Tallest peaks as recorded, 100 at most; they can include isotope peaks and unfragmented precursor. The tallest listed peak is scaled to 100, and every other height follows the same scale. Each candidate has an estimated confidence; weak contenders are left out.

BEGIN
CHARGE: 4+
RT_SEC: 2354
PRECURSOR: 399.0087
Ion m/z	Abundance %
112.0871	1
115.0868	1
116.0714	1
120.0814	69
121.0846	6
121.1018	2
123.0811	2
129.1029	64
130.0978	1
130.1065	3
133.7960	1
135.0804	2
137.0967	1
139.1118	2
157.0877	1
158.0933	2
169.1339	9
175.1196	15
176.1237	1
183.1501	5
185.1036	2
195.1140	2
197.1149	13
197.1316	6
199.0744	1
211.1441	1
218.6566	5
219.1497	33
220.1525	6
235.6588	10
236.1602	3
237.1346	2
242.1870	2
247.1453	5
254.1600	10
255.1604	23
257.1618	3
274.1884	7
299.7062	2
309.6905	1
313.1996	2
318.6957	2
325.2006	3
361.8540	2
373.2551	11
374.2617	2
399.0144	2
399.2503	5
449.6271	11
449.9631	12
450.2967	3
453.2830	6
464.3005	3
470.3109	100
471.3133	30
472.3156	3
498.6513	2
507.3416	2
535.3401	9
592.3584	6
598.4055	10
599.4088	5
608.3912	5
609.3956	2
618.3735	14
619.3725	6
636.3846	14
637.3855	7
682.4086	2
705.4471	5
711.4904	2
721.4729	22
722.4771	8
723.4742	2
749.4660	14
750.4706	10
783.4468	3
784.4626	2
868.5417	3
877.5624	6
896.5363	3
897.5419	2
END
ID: VFPRPIATLKPVVR [0.99]
Formula: C76H129N21O16 | Matched intensity: 60% | Bonds covered: 8 of 13 | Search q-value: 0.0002 | Species: Dictyostelium discoideum | Observed mass: 1592.006 Da | Order taken from the database: P3-T8
Ion assignments: imm. R-NH3 (112.0871); imm. F (120.0814); imm. F M+1 (121.0846); y1-NH3 (158.0933); y1 (175.1196); y1 M+1 (176.1237); int(PI-CO) (183.1501); int(PI) (211.1441); a2 (219.1497); a2 M+1 (220.1525); y4++ (235.6588); y4++ M+1 (236.1602); int(LK) (242.1870); b2 (247.1453); int(PR) (254.1600); y2-NH3 (257.1618); y2 (274.1884); y5++ (299.7062); y3 (373.2551); y3 M+1 (374.2617); y12+++ (449.6271); y12+++ M+1 (449.9631); y12+++ M+2 (450.2967); y4-NH3 (453.2830); int(PRPI) (464.3005); y4 (470.3109); y4 M+1 (471.3133); y4 M+2 (472.3156); y13+++ (498.6513); int(PRPIA) (535.3401); y5 (598.4055); y5 M+1 (599.4088); int(PRPIAT) (636.3846); int(PRPIAT) M+1 (637.3855); y6 (711.4904)

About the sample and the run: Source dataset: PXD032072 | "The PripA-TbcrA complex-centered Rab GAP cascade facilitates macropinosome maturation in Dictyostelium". Biological source: Dictyostelium discoideum. The protease here was trypsin. The instrument in this experiment was Q Exactive; ions were fragmented by HCD.